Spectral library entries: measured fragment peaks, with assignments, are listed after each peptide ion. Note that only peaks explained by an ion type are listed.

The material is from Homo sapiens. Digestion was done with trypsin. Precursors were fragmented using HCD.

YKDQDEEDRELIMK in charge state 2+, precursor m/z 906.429
104.0534; 62 <imm. M> / 129.1026; 999 <y1-H2O> / 130.0865; 138 <y1-NH3> / 136.0759; 193 <imm. Y> / 147.1130; 368 <y1>
245.0770; 39 <DE internal> / 260.1429; 73 <y2-H2O> / 275.1395; 56 <b2-NH3> / 278.1537; 597 <y2> / 292.1659; 233 <b2>
391.2375; 168 <y3> / 407.1932; 137 <b3> / 504.3224; 65 <y4> / 535.2507; 45 <b4> / 650.2781; 112 <b5>
654.7703; 77 <b10++> / 703.3378; 122 <y11++> / 711.3136; 370 <b11++> / 760.8490; 188 <y12++> / 767.8554; 415 <b12++>
789.4647; 187 <y6> / 824.8971; 125 <y13++> / 825.3931; 176 <y13++ M+1> / 833.3762; 200 <b13++> / 897.4233; 205 <precursor-H2O++>
897.9200; 315 <precursor-NH3++> / 904.4930; 97 <y7> / 1023.3887; 73 <b8> / 1033.5352; 68 <y8> / 1162.5830; 135 <y9>
1277.6074; 112 <y10> / 1308.5343; 49 <b10> / 1393.6223; 51 <a11> / 1405.6633; 91 <y11> / 1421.6191; 125 <b11>
1503.6715; 38 <y12-NH3> / 1506.7090; 82 <a12> / 1520.6908; 240 <y12> / 1534.7030; 242 <b12> / 1665.7413; 58 <b13>
Conf.: 99%

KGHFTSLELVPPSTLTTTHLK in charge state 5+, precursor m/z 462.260
102.0554; 128 <imm. E> / 110.0718; 553 <imm. H> / 120.0812; 891 <imm. F> / 129.1025; 437 <y1-H2O> / 130.0866; 210 <y1-NH3>
147.1130; 388 <y1> / 260.1971; 216 <y2> / 268.1296; 98 <PST-H2O internal> / 286.1396; 75 <PST internal> / 377.2060; 86 <b7-H2O++>
383.1926; 182 <PPST internal> / 386.2109; 221 <b7++> / 397.2563; 165 <y3> / 399.2277; 207 <y11+++> / 450.7326; 812 <b8++>
496.2776; 149 <PPSTL internal> / 498.3042; 159 <y4> / 507.2747; 524 <b9++> / 549.8110; 293 <y10++> / 589.3347; 181 <y11-H2O++>
598.3379; 999 <y11++> / 658.3328; 99 <b6> / 700.3992; 301 <y6> / 771.4136; 164 <b7> / 813.4850; 86 <y7>
900.4575; 779 <b8> / 914.5308; 136 <y8> / 1001.5668; 196 <y9> / 1013.5421; 255 <b9> / 1098.6169; 159 <y10>
Conf.: 99%